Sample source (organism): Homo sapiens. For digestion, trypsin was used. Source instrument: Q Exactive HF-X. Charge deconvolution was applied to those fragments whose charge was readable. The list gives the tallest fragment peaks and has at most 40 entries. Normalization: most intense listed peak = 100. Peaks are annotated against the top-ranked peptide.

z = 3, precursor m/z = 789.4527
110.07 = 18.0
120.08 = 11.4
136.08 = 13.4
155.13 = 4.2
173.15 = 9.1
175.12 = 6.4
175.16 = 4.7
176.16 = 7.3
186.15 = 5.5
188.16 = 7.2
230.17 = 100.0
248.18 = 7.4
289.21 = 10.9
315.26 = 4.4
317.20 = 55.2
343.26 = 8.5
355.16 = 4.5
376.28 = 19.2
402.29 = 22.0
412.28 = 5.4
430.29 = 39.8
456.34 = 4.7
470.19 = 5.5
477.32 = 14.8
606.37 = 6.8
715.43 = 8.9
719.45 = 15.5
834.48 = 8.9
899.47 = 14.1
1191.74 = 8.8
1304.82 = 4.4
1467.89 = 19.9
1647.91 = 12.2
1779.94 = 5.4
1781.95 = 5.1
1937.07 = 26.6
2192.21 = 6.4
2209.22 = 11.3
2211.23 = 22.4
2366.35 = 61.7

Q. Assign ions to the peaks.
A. [(376.28, "y1 +K[+229.1629]"), (477.32, "y2 +T"), (606.37, "y3 +E"), (719.45, "y4 +L"), (834.48, "y5 +D"), (1191.74, "y6 +K[+229.1629]"), (1304.82, "y7 +I"), (1467.89, "y8 +Y"), (1937.07, "y13"), (317.20, "b1 +[+229.1629]-S"), (430.29, "b2 +L"), (899.47, "b7"), (1647.91, "b11"), (412.28, "b2-H2O"), (289.21, "a1"), (402.29, "a2"), (2366.35, "precursor"), (355.16, "internal PGAE"), (470.19, "internal PGAED"), (136.08, "Imm-Y"), (230.17, "tag ion")]

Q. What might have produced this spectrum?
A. [+229.1629]-SLPGAEDYIK[+229.1629]DLETK[+229.1629]
Est. probability: 0.99